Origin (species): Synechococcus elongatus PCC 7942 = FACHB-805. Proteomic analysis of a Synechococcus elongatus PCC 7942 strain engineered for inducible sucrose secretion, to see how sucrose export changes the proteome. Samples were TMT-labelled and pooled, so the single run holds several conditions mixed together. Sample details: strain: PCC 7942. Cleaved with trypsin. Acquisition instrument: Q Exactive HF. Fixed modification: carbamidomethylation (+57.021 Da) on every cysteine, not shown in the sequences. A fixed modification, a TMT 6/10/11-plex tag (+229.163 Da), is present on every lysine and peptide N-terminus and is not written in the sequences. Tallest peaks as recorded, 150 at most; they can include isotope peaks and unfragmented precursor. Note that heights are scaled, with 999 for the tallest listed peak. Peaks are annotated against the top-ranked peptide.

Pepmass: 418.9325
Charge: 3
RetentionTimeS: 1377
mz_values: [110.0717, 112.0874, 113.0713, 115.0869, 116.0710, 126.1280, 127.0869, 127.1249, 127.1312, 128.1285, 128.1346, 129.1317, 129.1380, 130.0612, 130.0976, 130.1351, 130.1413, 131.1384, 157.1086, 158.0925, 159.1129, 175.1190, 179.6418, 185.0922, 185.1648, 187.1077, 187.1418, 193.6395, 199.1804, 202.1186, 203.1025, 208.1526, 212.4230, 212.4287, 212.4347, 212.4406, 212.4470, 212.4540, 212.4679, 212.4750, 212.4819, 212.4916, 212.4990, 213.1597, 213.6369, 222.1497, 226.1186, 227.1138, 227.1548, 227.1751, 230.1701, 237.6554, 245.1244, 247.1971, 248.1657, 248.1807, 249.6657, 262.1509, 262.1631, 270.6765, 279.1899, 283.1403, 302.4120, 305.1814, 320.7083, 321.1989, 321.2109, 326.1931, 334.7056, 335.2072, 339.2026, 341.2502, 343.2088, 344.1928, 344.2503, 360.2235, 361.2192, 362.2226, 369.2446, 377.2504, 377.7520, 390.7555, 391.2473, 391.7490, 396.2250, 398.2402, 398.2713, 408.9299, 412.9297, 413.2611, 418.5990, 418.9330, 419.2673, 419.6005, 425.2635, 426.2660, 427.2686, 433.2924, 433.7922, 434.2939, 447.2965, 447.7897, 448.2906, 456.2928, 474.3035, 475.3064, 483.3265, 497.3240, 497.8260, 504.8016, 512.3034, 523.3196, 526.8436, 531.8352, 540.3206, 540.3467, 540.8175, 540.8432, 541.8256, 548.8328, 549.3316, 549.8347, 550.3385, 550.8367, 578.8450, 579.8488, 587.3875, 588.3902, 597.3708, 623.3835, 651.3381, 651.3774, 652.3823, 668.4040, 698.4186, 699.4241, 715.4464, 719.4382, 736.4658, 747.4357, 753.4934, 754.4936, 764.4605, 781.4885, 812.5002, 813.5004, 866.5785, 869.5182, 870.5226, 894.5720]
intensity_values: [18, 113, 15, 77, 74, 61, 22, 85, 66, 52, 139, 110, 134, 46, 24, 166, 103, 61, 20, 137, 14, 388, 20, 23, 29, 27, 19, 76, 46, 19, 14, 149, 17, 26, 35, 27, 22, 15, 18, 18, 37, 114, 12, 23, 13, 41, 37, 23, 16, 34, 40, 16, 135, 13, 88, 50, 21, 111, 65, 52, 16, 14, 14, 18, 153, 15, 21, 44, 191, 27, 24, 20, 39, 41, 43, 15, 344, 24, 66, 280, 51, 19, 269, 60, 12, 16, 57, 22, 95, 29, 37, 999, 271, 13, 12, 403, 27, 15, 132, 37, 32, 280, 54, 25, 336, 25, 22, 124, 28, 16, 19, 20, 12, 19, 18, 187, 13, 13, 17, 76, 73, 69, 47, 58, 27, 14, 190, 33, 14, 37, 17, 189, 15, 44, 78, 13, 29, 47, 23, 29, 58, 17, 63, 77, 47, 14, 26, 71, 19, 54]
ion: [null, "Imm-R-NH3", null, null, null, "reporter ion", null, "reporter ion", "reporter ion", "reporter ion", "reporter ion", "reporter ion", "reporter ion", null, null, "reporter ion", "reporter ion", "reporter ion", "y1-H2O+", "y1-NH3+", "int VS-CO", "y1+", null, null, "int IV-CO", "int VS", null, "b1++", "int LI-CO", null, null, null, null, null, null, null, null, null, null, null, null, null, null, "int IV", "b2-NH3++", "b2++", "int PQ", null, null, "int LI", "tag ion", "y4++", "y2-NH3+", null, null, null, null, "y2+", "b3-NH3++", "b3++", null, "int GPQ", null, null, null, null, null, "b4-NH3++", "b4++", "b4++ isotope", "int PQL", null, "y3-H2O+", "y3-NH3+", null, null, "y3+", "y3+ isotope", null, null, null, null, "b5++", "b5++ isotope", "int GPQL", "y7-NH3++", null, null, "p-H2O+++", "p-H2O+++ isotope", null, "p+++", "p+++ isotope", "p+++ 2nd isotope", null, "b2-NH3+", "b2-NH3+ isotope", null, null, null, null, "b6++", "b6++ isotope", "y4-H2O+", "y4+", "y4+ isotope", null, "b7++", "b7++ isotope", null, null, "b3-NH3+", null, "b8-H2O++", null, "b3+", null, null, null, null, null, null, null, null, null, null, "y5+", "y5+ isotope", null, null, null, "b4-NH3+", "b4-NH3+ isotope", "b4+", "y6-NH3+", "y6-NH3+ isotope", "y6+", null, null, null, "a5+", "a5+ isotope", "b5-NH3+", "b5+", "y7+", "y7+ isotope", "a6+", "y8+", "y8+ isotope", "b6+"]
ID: RGPQLIVSR 99%
Mods: only the fixed ones | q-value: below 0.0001